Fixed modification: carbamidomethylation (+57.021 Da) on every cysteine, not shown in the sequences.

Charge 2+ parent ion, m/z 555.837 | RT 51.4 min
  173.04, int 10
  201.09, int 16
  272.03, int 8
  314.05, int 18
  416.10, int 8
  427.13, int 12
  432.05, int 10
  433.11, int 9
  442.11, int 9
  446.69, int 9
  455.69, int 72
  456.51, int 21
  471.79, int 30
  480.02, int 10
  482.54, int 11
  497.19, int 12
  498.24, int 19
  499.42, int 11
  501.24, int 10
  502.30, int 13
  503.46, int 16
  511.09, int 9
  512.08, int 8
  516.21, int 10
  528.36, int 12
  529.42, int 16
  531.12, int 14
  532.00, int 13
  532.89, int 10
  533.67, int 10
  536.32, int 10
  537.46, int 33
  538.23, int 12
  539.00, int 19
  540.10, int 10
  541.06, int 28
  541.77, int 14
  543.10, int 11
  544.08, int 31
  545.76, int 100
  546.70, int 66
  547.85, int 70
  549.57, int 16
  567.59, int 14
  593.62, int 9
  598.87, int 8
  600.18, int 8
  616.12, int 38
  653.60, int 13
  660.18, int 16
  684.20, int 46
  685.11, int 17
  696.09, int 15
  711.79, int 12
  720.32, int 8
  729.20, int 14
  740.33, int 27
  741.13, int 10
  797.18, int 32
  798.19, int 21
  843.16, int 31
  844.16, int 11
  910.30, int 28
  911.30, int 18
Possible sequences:
1. SLILWHLTK [99%]
PTMs: none; Calculated mass: 1109.6597 Da; Explained intensity: 25%; Precursor neutral mass: 1109.659 Da; Order taken from the database: S1-L2, H6-K9
Annotated peaks: a2+ (173.04); b2+ (201.09); b3+ (314.05); b4+ (427.13); y7++ (455.69); y4+ (498.24); y5+ (684.20); y5+ M+1 (685.11); y6+ (797.18); y6+ M+1 (798.19); y7+ (910.30); y7+ M+1 (911.30)

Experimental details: Protease for the digest: trypsin. The technique used to fragment the peptides was CID. Fragment masses are of low resolution, good to about 0.5 m/z.